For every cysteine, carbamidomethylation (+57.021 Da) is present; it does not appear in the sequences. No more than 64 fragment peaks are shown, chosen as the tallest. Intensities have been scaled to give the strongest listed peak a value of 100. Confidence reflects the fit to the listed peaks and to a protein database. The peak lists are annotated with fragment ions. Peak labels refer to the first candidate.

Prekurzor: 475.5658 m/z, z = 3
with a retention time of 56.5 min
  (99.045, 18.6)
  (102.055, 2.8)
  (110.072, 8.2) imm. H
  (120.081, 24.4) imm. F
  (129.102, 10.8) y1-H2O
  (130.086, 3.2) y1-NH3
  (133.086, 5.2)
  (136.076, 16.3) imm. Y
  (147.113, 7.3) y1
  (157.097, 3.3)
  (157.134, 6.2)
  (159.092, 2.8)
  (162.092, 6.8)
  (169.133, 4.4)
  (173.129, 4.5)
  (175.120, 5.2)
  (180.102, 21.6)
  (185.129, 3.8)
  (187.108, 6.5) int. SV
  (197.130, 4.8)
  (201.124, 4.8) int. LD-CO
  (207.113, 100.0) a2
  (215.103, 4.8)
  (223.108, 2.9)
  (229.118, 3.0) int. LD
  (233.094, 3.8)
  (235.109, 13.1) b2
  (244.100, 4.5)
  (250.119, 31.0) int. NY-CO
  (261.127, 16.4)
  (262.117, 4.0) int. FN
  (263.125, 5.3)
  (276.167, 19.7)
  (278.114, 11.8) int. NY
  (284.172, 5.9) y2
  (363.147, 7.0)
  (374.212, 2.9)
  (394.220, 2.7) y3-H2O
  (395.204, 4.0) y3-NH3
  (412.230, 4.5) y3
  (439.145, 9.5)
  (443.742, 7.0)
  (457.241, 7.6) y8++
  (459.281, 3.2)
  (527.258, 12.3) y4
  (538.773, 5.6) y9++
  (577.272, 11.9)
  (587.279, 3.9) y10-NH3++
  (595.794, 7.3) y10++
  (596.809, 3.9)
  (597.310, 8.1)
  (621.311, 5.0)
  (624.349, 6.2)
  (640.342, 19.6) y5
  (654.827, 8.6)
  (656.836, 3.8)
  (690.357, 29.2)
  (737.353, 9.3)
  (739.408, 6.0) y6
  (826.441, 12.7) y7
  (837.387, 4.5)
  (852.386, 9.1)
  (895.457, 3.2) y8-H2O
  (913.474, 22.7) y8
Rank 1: SFNYSSVLDQHK (99%)
Modified residues: none | Cleavages seen: 10 of 11 | Protein: Zinc finger protein 62 homolog (ZFP62, Q8NB50) | Residues: 233-244 | Taxon: Homo sapiens | Measured neutral mass: 1423.676 Da | Order not fixed by the main ion series: S1-F2

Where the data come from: The material is from Homo sapiens. Sample conditions: strain: U2OS; treatment: hydroxyurea; time: 24 h; extract: His10-SUMO-2 conjugate purification (denaturing). Peptides were generated by digestion with trypsin. Ion dissociation was performed by HCD.